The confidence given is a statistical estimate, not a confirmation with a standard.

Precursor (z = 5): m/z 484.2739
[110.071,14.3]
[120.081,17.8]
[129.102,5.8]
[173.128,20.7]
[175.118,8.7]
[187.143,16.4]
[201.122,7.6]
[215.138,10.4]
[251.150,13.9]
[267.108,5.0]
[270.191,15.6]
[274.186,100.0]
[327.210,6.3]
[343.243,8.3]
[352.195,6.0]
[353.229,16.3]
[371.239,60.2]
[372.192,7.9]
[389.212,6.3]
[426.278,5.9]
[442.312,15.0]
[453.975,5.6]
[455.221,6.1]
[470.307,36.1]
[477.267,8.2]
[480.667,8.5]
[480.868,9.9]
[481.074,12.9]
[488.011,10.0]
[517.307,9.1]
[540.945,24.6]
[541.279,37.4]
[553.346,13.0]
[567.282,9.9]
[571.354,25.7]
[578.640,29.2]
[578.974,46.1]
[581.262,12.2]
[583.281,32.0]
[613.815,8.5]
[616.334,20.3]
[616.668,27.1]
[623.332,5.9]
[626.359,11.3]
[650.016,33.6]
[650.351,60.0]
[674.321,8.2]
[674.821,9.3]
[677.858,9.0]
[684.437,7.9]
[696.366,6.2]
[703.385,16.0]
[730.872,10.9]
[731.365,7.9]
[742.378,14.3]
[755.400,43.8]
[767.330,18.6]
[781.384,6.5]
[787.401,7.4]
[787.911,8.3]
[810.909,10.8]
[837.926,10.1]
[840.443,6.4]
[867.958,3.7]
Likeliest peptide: RITVTIIHEKGSELHWKDVR
Confidence: secure
Modified residues: none
Calculated monoisotopic mass: 2416.3339 Da
Precursor mass error: -0.3 ppm
From protein: Kinesin-like protein KIF1B (KIF1B, O60333)
Taxon: Homo sapiens
Observed mass: 2416.333 Da
Order taken from the database: R1-I2, G11-E13
Fragment matches:
110.071: imm H
173.128: int(TV-28)
175.118: y1
187.143: int(IT-28)
201.122: int(TV)
215.138: int(IT)
251.150: int(IH)
267.108: int(HE)
270.191: b2
274.186: y2
343.243: a3
352.195: y5^2
353.229: b3-18
371.239: b3
389.212: y3
442.312: a4
470.307: b4
477.267: y7^2
480.667: precursor-18^5
480.868: precursor-17^5
517.307: y4
540.945: y13^3
541.279: y13^3 iso1
553.346: b5-18
571.354: b5
578.640: y14^3
578.974: y14^3 iso1
613.815: y10^2
616.334: y15^3
616.668: y15^3 iso1
650.016: y16^3
650.351: y16^3 iso1
677.858: y11^2
684.437: b6
703.385: y5
742.378: y12^2
810.909: y13^2
840.443: y6

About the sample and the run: Biological source: Homo sapiens. The protease here was trypsin. Fragment ions were generated by HCD.